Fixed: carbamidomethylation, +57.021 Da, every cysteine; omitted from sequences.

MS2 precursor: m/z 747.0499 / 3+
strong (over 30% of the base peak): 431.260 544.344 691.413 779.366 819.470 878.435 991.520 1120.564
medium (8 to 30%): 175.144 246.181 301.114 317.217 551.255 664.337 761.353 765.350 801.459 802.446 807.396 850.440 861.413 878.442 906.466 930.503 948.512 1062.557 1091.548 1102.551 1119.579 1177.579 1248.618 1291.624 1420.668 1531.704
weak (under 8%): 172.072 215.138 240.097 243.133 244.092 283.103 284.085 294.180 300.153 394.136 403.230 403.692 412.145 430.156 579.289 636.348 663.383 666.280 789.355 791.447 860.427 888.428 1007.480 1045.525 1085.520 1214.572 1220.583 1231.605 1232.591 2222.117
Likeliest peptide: unknown
Precursor neutral mass: 2238.128 Da

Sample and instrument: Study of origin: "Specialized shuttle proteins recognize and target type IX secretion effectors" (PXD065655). Biological source: Flavobacterium johnsoniae. Sample details: strain: CJ1827 (streptomycin-resistant derivative of ATCC 17061); material: cell lysate; medium: Casitone Yeast Extract (CYE); extract: anti-GFP co-immunoprecipitation after DSSO cross-linking. The digest was prepared with trypsin. For these measurements the instrument was Q Exactive Plus. Where isotope peaks gave a fragment's charge, it was converted to its singly charged m/z.